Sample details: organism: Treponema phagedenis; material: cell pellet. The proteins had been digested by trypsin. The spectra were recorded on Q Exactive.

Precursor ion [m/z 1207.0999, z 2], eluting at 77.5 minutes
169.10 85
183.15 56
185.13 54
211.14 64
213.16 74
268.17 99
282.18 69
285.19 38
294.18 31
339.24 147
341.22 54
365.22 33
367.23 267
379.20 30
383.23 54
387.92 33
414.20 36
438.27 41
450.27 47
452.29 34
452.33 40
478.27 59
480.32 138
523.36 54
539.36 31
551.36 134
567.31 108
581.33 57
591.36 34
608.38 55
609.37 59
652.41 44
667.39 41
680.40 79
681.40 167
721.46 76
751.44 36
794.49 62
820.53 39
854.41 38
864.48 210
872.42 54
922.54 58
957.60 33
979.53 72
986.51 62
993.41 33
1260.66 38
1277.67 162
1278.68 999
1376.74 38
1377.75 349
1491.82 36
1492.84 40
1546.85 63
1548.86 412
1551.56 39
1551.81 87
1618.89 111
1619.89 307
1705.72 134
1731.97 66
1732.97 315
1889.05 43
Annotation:
b2	213.16
y9	993.41
y15	1705.72
Assignment: VLIPAITPDWNSLEAQAGYSMH
P(correct): 50%